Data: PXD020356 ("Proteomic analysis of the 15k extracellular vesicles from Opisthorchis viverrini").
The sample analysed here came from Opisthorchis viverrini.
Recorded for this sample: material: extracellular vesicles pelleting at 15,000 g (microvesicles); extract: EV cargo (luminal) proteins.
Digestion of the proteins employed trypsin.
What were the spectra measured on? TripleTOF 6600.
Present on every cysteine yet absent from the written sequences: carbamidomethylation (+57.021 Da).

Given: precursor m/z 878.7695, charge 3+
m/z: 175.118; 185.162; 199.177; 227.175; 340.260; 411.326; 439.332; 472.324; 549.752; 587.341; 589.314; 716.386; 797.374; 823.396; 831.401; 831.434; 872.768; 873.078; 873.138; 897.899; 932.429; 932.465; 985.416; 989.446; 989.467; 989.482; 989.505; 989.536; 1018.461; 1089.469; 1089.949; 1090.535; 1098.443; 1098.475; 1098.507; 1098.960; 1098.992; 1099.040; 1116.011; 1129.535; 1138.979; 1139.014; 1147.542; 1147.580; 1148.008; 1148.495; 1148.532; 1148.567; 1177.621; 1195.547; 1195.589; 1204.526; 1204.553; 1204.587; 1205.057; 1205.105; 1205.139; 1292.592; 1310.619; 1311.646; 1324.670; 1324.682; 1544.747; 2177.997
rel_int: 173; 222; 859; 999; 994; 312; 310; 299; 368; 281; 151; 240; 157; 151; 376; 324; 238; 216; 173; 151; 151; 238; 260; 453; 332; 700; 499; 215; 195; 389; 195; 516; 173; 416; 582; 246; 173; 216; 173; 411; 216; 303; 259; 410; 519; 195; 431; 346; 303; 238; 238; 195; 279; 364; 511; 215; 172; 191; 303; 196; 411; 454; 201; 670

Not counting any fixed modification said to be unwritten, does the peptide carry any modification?
The answer is yes: oxidation on M11.

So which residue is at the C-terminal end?
Arginine, i.e. R.

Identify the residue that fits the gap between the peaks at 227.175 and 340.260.
The spacing comes out at 113.085. That corresponds to leucine or isoleucine (L/I), residue mass 113.084.

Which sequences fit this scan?
LLLVCQLHEAM(ox)YGTGTDEDALIR (prob. 99%)

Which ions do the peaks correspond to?
175.12 [y1] | 199.18 [a2] | 227.18 [b2] | 340.26 [b3] | 411.33 [a4] | 439.33 [b4] | 472.32 [y4] | 587.34 [y5] | 589.31 [b10^2] | 716.39 [y6] | 823.40 [b14^2] | 831.43 [y7] | 872.77 [p-H2O^3] | 873.08 [p-NH3^3] | 897.90 [y16^2] | 932.47 [y8] | 989.48 [y9] | 1018.46 [y18^2] | 1089.47 [y19-H2O^2] | 1089.95 [y19-NH3^2] | 1090.54 [y10] | 1098.48 [y19^2] | 1116.01 [y20-CH4SO^2] | 1129.54 [y11-H2O] | 1139.01 [y20-H2O^2] | 1147.54 [y11] | 1148.01 [y20^2] | 1177.62 [b10] | 1195.55 [y21-H2O^2] | 1204.55 [y21^2] | 1205.06 [y21^2+i] | 1292.59 [y12-H2O] | 1310.62 [y12] | 1324.67 [b11] | 1544.75 [b13] | 2178.00 [y19-H2O]

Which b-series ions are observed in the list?
b2, b3, b4, b10, b11, b13 and b14.

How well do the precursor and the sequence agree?
That is an error of +1.4 ppm, since the calculated m/z is 878.7683.

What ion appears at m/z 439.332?
Peak m/z 439.332 -> b4: the first 4 residues (LLLV), charge 1+.